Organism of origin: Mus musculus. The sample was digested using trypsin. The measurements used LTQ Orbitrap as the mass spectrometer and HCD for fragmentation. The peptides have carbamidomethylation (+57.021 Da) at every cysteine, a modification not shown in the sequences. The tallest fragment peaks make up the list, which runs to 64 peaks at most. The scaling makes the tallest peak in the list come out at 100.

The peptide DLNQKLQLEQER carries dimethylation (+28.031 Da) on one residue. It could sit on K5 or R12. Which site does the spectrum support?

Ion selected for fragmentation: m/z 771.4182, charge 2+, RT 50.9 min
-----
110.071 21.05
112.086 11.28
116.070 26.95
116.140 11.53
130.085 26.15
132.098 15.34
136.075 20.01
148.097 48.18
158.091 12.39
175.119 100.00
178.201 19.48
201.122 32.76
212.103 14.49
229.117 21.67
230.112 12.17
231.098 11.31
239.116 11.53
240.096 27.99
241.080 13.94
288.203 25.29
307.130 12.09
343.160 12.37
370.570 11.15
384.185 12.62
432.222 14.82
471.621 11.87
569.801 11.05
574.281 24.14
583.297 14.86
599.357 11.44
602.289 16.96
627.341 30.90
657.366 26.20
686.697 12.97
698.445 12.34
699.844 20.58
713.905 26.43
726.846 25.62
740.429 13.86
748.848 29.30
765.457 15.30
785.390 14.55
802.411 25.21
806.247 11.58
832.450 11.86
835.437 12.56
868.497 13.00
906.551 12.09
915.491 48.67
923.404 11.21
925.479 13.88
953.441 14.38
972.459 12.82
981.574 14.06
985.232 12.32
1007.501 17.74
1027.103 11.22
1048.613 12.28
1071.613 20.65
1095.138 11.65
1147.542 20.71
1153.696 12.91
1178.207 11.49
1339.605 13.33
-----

The modification is on K5: DLNQK(+28.03)LQLEQER. The signal assigned to y1 at 175.119, b5 at 627.341 and y7 at 915.491 is compatible with K5 and not with R12.

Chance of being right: 90%
Peak annotations:
175.119 y1
915.491 y7
201.122 a2
627.341 b5
713.905 y11^2
657.366 y10^2
802.411 y6
229.117 b2
1071.613 y8
432.222 y3
785.390 y6-NH3
981.574 b8
740.429 b6
868.497 b7
158.091 y1-NH3
343.160 b3
112.086 imm R-NH3